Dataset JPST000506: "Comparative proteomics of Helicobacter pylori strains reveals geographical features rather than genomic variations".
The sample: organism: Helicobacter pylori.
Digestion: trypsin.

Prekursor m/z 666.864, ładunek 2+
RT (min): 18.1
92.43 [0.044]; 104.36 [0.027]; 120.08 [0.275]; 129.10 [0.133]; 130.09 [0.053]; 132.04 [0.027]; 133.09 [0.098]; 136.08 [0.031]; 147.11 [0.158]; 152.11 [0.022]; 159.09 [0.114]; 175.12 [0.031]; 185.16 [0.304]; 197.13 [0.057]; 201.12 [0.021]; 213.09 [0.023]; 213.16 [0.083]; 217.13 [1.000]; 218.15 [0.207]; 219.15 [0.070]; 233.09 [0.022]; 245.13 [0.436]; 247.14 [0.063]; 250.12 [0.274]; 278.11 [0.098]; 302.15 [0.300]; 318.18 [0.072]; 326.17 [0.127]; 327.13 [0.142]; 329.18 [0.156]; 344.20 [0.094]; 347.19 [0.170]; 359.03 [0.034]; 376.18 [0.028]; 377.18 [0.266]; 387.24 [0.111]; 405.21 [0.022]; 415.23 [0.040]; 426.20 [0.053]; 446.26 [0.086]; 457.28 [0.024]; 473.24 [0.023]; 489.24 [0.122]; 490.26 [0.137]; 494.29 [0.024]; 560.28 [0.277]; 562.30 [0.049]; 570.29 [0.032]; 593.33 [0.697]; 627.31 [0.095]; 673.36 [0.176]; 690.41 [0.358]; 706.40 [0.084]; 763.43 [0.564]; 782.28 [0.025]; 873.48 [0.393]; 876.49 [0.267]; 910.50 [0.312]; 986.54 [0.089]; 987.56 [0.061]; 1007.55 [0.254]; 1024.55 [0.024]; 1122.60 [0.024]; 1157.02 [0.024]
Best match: [Gln->pyro-Glu]-QITPFGIFVEAK - 99%
Mods: cyclisation to pyroglutamate on the N-terminus; Theoretical neutral mass: 1331.7125 Da; Matched intensity: 41%; From protein: Small ribosomal subunit protein bS1 (rpsA, P56008); Protein's organism: Helicobacter pylori; Observed mass: 1331.713 Da; Residues whose order the peaks leave open: Q1-T3
Peak identities:
  593.33 y5
  763.43 y7
  910.50 y8
  302.15 internal-PFG
  120.08 imm F
  1007.55 y9
  218.15 y2
  347.19 y3
  147.11 y1
  329.18 y3-H2O
  129.10 y1-H2O
  326.17 b3
  627.31 b6
  446.26 y4
  318.18 internal-FGI
  197.13 a2
  130.09 y1-NH3
  562.30 internal-PFGIF
  415.23 internal-PFGI
  570.29 b5
  376.18 internal-FVE
  405.21 b4-H2O
  201.12 y2-NH3
Likely interfering peptide: NYVLVPDNVISLLAENAR [z=3] - y1 175.12, b2 278.11, b3 377.18, y4 489.24, y5 560.28, y6 673.36, y8 873.48